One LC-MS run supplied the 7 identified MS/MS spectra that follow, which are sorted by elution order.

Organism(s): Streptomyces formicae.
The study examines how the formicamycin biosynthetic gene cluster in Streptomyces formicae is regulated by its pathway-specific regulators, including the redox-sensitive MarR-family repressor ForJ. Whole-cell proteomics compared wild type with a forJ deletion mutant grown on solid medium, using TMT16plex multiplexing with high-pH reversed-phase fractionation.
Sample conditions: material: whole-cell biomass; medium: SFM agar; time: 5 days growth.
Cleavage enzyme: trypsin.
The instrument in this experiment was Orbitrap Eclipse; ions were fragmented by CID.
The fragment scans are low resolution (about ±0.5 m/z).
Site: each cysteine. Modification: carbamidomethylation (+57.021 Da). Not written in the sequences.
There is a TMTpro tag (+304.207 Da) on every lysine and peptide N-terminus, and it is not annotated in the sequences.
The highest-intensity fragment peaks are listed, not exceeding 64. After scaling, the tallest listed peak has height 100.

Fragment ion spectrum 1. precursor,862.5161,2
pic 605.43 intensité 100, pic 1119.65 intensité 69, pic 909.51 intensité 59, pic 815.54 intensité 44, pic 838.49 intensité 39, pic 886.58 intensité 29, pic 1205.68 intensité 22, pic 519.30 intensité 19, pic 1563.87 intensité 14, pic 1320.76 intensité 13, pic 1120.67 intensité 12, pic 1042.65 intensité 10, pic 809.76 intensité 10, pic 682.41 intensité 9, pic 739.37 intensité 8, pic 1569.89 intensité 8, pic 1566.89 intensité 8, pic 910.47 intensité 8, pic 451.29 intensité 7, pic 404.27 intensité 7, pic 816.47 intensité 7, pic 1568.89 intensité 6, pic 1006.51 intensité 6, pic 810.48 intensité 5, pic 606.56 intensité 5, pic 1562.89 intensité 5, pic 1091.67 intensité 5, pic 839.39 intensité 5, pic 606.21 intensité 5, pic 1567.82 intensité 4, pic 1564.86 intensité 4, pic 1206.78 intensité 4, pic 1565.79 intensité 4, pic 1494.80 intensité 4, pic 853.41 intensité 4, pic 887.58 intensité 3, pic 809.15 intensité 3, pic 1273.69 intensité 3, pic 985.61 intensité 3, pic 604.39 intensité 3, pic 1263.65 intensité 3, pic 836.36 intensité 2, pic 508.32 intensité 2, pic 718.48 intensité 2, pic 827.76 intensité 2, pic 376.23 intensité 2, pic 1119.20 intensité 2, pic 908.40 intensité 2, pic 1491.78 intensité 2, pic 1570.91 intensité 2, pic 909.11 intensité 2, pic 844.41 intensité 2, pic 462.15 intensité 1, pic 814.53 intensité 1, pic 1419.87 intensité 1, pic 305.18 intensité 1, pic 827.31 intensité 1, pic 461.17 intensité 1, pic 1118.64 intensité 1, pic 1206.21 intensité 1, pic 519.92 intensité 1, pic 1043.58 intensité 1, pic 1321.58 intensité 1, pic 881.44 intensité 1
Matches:
1. VDYGVAPIPGK 99%
Mods: only the fixed ones | Error: +0.6 ppm | Bonds covered: 10 of 10 | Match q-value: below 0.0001 | Protein match: Putative secreted solute-binding protein (KY5_6176, A0A291QI87) | Protein's organism: Streptomyces formicae
Assignments: 605.43 is y3+; 1119.65 is b8+; 909.51 is b6+; 815.54 is y5+; 838.49 is b5+; 886.58 is y6+; 1205.68 is y9+; 519.30 is b2+; 1320.76 is y10+; 1120.67 is b8+ isotope; 1042.65 is y8+; 682.41 is b3+; 739.37 is b4+; 910.47 is b6+ isotope; 451.29 is y1+; 404.27 is b1+; 816.47 is y5+ isotope; 1006.51 is b7+; 810.48 is a5+; 1091.67 is a8+; 839.39 is b5+ isotope; 887.58 is y6+ isotope; 1273.69 is b10+; 985.61 is y7+; 508.32 is y2+; 718.48 is y4+; 1043.58 is y8+ isotope; 1321.58 is y10+ isotope

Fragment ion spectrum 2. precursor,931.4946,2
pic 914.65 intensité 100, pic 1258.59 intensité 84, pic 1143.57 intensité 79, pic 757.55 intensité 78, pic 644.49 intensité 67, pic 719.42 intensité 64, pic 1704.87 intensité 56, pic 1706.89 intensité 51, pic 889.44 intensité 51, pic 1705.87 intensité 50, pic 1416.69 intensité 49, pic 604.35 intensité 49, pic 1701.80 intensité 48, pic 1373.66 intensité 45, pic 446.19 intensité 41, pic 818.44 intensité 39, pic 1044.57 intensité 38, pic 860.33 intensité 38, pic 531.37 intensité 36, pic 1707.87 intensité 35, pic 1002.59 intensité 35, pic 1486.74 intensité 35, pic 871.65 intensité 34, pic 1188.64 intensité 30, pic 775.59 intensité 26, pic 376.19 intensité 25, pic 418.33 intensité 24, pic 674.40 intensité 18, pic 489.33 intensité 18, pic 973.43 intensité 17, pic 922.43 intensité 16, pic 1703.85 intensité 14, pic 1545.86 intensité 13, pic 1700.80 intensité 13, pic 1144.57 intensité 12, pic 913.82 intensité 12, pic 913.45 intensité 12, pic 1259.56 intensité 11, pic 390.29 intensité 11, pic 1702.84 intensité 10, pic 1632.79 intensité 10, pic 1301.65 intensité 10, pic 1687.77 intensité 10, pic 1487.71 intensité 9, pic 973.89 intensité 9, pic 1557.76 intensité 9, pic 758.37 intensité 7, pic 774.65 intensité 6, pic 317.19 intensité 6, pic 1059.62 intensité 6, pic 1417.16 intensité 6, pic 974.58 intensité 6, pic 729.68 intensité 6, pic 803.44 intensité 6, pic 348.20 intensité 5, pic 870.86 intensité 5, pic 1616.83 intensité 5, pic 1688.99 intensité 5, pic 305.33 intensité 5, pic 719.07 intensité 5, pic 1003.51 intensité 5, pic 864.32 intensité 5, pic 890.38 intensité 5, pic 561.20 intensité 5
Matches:
1. AIDDVALGELDEAAR 99%
Mods: only the fixed ones | Error: -0.4 ppm | Bonds covered: 14 of 14 | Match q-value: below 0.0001 | Protein match: Indole-3-glycerol phosphate synthase (KY5_6257, A0A291QIK4) | Protein's organism: Streptomyces formicae
Assignments: 1258.59 is y12+; 1143.57 is y11+; 719.42 is b4+; 889.44 is b6+; 1416.69 is b11+; 604.35 is b3+; 1373.66 is y13+; 446.19 is y4+; 818.44 is b5+; 1044.57 is y10+; 860.33 is y8+; 1002.59 is b7+; 1486.74 is y14+; 1188.64 is b9+; 376.19 is b1+; 674.40 is y6+; 489.33 is b2+; 973.43 is y9+; 922.43 is precursor-H2O++; 1545.86 is b12+; 1144.57 is y11+ isotope; 1259.56 is y12+ isotope; 1301.65 is b10+; 1687.77 is b14+; 1487.71 is y14+ isotope; 317.19 is y3+; 1059.62 is b8+; 803.44 is y7+; 348.20 is a1+; 1616.83 is b13+; 1003.51 is b7+ isotope; 890.38 is b6+ isotope; 561.20 is y5+

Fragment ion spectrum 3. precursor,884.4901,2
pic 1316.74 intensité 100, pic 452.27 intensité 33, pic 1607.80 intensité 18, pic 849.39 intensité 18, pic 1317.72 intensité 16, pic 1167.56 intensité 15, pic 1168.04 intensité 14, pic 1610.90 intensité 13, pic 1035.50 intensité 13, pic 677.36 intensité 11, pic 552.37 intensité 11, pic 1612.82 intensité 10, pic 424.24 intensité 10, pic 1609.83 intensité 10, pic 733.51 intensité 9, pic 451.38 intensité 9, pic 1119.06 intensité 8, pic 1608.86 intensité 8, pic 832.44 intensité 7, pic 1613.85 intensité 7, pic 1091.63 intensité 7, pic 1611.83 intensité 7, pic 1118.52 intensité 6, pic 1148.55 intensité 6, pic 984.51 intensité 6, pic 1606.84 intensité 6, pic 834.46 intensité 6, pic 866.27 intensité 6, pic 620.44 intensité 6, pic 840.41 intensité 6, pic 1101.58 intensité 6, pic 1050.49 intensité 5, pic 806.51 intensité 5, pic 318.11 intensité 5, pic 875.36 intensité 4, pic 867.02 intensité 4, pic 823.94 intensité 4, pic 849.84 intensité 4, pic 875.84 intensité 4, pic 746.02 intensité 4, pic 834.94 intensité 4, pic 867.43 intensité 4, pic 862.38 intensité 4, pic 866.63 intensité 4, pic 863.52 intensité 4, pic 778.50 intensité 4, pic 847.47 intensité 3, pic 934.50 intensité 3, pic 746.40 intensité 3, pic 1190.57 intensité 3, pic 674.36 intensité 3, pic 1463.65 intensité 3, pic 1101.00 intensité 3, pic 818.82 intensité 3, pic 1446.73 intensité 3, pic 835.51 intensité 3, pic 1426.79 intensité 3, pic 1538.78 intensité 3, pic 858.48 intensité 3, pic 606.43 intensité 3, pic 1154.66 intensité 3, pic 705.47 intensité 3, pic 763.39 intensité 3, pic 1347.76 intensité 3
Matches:
1. FPAITQEGQAVFR 99%
Mods: only the fixed ones | Error: +0.9 ppm | Bonds covered: 6 of 12 | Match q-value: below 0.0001 | Protein match: Beta-ketoacyl-[acyl-carrier-protein] synthase III (fabH, A0A291Q7T2) | Protein's organism: Streptomyces formicae
Assignments: 1316.74 is y12+; 452.27 is b1+; 1317.72 is y12+ isotope; 1035.50 is y9+; 677.36 is y6+; 424.24 is a1+; 733.51 is b4+; 1091.63 is b7+; 834.46 is b5+; 934.50 is y8+; 1446.73 is b11+; 705.47 is a4+; 1347.76 is b10+

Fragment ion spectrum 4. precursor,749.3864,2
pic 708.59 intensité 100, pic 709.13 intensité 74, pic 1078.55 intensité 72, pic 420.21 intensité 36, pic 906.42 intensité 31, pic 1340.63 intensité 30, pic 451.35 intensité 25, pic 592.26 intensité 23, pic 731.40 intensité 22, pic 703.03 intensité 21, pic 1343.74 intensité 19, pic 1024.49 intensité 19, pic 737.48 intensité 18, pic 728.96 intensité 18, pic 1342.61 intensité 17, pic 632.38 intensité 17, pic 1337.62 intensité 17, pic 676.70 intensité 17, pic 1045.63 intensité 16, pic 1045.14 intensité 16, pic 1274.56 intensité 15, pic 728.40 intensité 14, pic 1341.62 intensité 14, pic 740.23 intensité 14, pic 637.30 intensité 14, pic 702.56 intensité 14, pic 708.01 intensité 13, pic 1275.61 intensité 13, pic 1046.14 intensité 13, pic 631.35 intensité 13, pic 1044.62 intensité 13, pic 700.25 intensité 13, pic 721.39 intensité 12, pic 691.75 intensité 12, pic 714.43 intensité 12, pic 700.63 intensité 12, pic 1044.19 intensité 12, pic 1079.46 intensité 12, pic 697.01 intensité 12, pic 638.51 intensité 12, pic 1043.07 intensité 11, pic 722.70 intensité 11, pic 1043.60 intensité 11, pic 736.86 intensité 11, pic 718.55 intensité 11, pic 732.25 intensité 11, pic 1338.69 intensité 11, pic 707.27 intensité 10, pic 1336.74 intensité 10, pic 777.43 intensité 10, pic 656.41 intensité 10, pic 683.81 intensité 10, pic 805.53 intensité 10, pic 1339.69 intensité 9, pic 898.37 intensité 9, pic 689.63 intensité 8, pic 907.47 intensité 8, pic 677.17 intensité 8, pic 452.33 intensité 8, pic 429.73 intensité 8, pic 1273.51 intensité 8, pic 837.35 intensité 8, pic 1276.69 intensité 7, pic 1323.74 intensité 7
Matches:
1. DGDEFGVWLR 99%
Mods: only the fixed ones | Error: -0.1 ppm | Bonds covered: 5 of 9 | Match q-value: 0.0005
Assignments: 1078.55 is y9+; 420.21 is b1+; 906.42 is y7+; 592.26 is b3+; 1024.49 is b7+; 740.23 is precursor-H2O++; 721.39 is b4+; 1079.46 is y9+ isotope; 777.43 is y6+; 907.47 is y7+ isotope; 1323.74 is b9+

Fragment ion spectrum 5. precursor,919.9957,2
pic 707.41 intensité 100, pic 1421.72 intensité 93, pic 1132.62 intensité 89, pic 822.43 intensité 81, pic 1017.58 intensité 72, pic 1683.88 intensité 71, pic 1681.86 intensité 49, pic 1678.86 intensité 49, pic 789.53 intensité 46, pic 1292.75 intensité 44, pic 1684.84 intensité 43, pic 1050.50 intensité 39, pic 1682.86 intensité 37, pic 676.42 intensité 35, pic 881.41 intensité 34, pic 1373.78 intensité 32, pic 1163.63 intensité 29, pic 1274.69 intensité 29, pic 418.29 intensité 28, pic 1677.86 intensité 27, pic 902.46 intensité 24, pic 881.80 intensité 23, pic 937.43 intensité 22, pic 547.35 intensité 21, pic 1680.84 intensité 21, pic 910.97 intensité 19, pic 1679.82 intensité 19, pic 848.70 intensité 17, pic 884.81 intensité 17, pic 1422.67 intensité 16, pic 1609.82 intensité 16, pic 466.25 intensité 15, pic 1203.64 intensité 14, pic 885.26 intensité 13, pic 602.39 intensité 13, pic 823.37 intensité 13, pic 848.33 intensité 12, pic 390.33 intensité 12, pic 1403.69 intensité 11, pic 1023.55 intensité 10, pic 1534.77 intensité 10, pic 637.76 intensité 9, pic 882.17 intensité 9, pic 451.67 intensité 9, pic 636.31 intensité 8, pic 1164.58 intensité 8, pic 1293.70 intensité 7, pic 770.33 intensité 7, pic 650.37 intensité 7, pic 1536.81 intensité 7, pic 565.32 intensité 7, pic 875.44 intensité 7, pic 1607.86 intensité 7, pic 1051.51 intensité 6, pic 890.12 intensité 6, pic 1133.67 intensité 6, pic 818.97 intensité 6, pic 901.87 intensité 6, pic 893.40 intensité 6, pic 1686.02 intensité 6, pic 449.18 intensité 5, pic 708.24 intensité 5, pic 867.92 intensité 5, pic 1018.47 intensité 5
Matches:
1. IEEILDDAAVYAGR 99%
Mods: only the fixed ones | Error: +1.2 ppm | Bonds covered: 12 of 13 | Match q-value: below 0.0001 | Protein match: Enolase (eno, A0ABY3WSE9) | Protein's organism: Streptomyces formicae
Assignments: 707.41 is y7+; 1421.72 is y13+; 1132.62 is b7+; 822.43 is y8+; 1017.58 is b6+; 789.53 is b4+; 1292.75 is y12+; 1050.50 is y10+; 676.42 is b3+; 1373.78 is b10+; 1163.63 is y11+; 1274.69 is b9+; 418.29 is b1+; 902.46 is b5+; 937.43 is y9+; 547.35 is b2+; 910.97 is precursor-H2O++; 1422.67 is y13+ isotope; 466.25 is y4+; 1203.64 is b8+; 823.37 is y8+ isotope; 390.33 is a1+; 1403.69 is y13-H2O+; 636.31 is y6+; 1164.58 is y11+ isotope; 1293.70 is y12+ isotope; 1536.81 is b11+; 565.32 is y5+; 1607.86 is b12+; 1051.51 is y10+ isotope; 1133.67 is b7+ isotope; 449.18 is y4-NH3+; 708.24 is y7+ isotope; 1018.47 is b6+ isotope

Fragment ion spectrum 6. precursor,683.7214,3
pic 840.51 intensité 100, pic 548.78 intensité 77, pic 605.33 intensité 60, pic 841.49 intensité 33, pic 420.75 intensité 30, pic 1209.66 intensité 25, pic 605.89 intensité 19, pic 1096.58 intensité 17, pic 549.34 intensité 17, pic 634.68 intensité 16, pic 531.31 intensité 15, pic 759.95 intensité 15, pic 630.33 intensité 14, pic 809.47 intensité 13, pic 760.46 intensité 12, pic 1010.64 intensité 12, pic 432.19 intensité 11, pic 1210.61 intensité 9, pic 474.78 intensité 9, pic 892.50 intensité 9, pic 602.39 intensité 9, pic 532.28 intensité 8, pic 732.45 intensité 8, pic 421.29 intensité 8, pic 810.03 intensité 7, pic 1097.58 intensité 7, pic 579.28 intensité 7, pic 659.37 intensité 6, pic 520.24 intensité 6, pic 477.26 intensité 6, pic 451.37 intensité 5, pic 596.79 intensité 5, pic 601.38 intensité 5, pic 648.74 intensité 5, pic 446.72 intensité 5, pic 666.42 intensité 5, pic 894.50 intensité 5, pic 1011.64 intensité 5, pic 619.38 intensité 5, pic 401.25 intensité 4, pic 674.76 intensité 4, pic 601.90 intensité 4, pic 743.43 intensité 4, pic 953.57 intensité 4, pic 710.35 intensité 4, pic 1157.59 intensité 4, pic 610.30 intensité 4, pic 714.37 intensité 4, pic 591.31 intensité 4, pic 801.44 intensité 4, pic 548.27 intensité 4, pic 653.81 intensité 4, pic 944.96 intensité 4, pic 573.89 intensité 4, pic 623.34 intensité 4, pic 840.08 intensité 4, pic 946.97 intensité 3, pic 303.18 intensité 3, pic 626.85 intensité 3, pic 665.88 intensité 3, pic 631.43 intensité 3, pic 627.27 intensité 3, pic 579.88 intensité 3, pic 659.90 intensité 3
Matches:
1. NLSLCFGLPLVVEQR 99%
Mods: only the fixed ones | Error: +0.5 ppm | Bonds covered: 11 of 14 | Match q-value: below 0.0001 | Protein match: Putative CONSERVED ATP-BINDING PROTEIN ABC TRANSPORTER (KY5_1701c, A0A291Q4U2) | Protein's organism: Streptomyces formicae
Assignments: 840.51 is y7+; 548.78 is b7++; 605.33 is b8++; 841.49 is y7+ isotope; 420.75 is y7++; 1209.66 is b8+; 1096.58 is b7+; 531.31 is y4+; 630.33 is y5+; 809.47 is b12++; 1010.64 is y9+; 432.19 is y3+; 1210.61 is b8+ isotope; 892.50 is b5+; 602.39 is b3-NH3+; 732.45 is b4+; 1097.58 is b7+ isotope; 579.28 is y10++; 659.37 is y11++; 477.26 is y8++; 601.38 is b3-H2O+; 1011.64 is y9+ isotope; 619.38 is b3+; 743.43 is y6+; 953.57 is y8+; 1157.59 is y10+; 591.31 is a3+; 303.18 is y2+; 631.43 is y5+ isotope

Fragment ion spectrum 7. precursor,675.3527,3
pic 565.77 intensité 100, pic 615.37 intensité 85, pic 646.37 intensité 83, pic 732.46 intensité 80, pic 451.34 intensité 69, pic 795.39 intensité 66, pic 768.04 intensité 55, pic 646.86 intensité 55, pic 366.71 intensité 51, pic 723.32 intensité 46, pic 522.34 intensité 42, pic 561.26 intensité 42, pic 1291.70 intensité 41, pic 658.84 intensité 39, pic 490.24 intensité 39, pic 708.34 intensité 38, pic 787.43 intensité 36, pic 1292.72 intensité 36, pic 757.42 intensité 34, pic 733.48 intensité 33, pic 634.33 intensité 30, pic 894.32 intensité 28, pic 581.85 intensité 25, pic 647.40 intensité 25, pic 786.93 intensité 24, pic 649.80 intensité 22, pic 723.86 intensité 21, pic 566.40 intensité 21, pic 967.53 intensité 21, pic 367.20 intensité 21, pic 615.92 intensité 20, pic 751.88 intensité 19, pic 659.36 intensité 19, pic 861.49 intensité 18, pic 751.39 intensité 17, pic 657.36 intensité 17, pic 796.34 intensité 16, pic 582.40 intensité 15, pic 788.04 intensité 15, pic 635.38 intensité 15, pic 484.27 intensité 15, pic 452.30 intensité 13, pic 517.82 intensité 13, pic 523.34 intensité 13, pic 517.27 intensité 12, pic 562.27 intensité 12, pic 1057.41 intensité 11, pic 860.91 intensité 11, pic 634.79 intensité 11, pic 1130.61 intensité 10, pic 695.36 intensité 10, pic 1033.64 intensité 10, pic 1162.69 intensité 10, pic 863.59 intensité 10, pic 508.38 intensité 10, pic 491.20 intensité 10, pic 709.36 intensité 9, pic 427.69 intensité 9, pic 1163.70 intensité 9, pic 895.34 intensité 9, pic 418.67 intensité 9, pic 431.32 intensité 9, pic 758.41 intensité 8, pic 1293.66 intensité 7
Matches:
1. FGFTPLYVSFADAER 99%
Mods: only the fixed ones | Error: -0.6 ppm | Bonds covered: 9 of 14 | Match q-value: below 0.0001 | Protein match: Kynureninase (kynU, A0A291QCQ2) | Protein's organism: Streptomyces formicae
Assignments: 565.77 is b7++; 615.37 is b8++; 732.46 is b10++; 795.39 is y7+; 768.04 is b11++; 561.26 is y5+; 658.84 is b9++; 490.24 is y4+; 708.34 is y6+; 757.42 is b4+; 634.33 is y11++; 894.32 is y8+; 786.93 is y14++; 967.53 is b6+; 796.34 is y7+ isotope; 562.27 is y5+ isotope; 1057.41 is y9+; 860.91 is b13++; 1130.61 is b7+; 491.20 is y4+ isotope; 709.36 is y6+ isotope; 895.34 is y8+ isotope